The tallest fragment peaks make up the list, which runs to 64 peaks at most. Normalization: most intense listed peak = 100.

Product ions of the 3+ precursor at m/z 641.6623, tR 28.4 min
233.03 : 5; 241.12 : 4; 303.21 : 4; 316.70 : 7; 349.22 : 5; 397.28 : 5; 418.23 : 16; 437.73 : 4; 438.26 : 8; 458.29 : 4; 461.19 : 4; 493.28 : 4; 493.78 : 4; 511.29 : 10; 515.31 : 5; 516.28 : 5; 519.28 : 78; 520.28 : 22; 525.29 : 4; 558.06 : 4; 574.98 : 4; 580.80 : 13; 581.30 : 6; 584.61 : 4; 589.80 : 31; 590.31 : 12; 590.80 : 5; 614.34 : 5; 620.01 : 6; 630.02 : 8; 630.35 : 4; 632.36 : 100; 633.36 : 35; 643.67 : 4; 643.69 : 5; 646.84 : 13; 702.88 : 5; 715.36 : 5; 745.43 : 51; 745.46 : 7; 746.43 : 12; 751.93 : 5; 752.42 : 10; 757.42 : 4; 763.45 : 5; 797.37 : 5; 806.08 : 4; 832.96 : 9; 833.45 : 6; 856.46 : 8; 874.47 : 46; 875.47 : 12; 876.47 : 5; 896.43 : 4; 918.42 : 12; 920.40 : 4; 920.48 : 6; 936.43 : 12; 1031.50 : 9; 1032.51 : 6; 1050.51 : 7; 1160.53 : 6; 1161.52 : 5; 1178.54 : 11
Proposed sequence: EEYGKIDTIEIITDRQ
Match probability: 99%
Chemical formula: C83H135N21O31
Monoisotopic mass: 1921.9633 Da
Error: +0.9 ppm
Matched intensity: 69%
Species: Homo sapiens
Stretches of unproven order: Y3-T8, R15-Q16
Assignments:
mz,ion
303.21,y2
418.23,y3
519.28,y4
632.36,y5
316.70,y5 2+
745.43,y6
874.47,y7
437.73,y7 2+
832.96,y14 2+
936.43,b8
525.29,b9 2+
1178.54,b10
589.80,b10 2+
702.88,b12 2+
614.34,y5-H2O
856.46,y7-H2O
241.12,b2-H2O
461.19,b4-H2O
918.42,b8-H2O
1031.50,b9-H2O
1160.53,b10-H2O
580.80,b10-H2O 2+
520.28,y4 iso1
633.36,y5 iso1
875.47,y7 iso1

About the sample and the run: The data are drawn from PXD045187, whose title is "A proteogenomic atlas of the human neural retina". The origin of the sample is Homo sapiens. Experimental condition: material: neural retina; clinical group: healthy (no visual impairment). The proteins had been digested by chymotrypsin. Instrument used: timsTOF Pro 2. Fragments were measured at unit resolution, so match them within 0.5 m/z.